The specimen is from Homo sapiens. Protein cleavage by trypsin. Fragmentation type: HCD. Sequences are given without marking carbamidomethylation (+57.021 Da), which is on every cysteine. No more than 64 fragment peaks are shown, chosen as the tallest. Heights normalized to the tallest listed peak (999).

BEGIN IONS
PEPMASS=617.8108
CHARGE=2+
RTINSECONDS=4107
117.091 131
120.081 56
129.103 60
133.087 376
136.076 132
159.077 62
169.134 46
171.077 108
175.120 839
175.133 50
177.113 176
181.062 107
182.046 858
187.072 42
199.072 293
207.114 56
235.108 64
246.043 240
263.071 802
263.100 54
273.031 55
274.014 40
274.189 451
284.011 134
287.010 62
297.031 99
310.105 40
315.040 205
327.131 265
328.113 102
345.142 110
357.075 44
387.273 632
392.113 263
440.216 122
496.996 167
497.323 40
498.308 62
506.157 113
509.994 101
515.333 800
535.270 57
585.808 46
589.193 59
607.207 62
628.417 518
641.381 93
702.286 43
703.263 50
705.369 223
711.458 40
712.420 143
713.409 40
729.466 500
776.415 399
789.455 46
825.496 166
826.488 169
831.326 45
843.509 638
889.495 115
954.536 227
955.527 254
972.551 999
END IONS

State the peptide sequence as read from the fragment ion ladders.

Neutral precursor mass: 1233.607 Da, from m/z 617.8108 at charge 2+.

We read the y series from the C-terminus, starting from water plus a proton (19.018):
y1 175.120: +156.102 = R
y2 274.189: +99.069 = V
y3 387.273: +113.084 = L/I
y4 515.333: +128.060 = Q
y5 628.417: +113.084 = L/I
y6 729.466: +101.049 = T
y7 843.509: +114.043 = N
y8 972.551: +129.042 = E
Going from the last y ion to the whole peptide (MH+): 262.06 = a gap that could be D + M(+15.99), or M + M

b ladder, read from the N-terminal end, beginning with a proton (1.007):
b2 263.071: +262.064 = a gap that could be D + M(+15.99), or M + M
b3 392.113: +129.042 = E
b4 506.157: +114.044 = N
b5 607.207: +101.050 = T

Result: <262.064>ENTLQLVR, incomplete where a mass is shown. I and L are not distinguished.

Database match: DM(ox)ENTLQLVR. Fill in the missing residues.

262.064: DM(ox), 262.062 by calculation
Whole peptide: calculated 1233.602 Da, measured 1233.607.

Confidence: 0.99
Peaks accounted for: 175.120 -> y1; 274.189 -> y2; 387.273 -> y3; 515.333 -> y4; 628.417 -> y5; 729.466 -> y6; 843.509 -> y7; 972.551 -> y8; 263.071 -> b2; 392.113 -> b3; 506.157 -> b4; 607.207 -> b5; 497.323 -> y4-H2O; 498.308 -> y4-NH3; 711.458 -> y6-H2O; 825.496 -> y7-H2O; 826.488 -> y7-NH3; 954.536 -> y8-H2O; 955.527 -> y8-NH3; 199.072 -> b2-CH4SO; 328.113 -> b3-CH4SO; 589.193 -> b5-H2O; 702.286 -> b6-H2O; 703.263 -> b6-NH3; 831.326 -> b7-NH3; 585.808 -> precursor-CH4SO++; 327.131 -> ENT-H2O internal; 345.142 -> ENT internal